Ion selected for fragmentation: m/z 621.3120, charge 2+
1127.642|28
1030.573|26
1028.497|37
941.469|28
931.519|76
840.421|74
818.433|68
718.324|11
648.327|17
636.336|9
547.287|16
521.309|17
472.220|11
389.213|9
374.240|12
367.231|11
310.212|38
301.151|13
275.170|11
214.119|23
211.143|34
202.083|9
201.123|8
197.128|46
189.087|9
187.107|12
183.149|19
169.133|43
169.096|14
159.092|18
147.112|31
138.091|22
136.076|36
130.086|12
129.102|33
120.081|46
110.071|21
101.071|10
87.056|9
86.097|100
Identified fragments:
  147.112 y1 +K
  275.170 y2 +Q
  374.240 y3 +V
  521.309 y4 +F
  636.336 y5 +D
  840.421 y7 +GF
  941.469 y8 +T
  1028.497 y9 +S
  214.119 b3 +GGV
  301.151 b4 +S
  129.102 y1-18
  130.086 y1-17
  87.056 a2
  101.071 imm Q
  120.081 imm F
Sequence: GGVSTGFDFVQK
Estimated probability: 0.99
Elemental formula: C56H84N14O18
Calculated mass: 1240.6088 Da
Precursor mass error: +0.5 ppm
Intensity explained: 34%
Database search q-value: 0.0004
Protein match: LPS-assembly protein LptD central domain-containing protein (SAMN05444388_10256, A0A1M5IDV9)
Protein positions: 856-867
Stretches of unproven order: G1-V3, G6-F7

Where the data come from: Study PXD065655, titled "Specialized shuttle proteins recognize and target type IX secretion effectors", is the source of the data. The sample under study is from Flavobacterium johnsoniae. Conditions of this sample: strain: CJ1827 (streptomycin-resistant derivative of ATCC 17061); material: cell lysate; medium: Casitone Yeast Extract (CYE); extract: anti-GFP co-immunoprecipitation after DSSO cross-linking. Protease: trypsin. The spectra were recorded on Q Exactive Plus. Processing: isotope clusters collapsed and converted to charge 1; other peaks left as measured.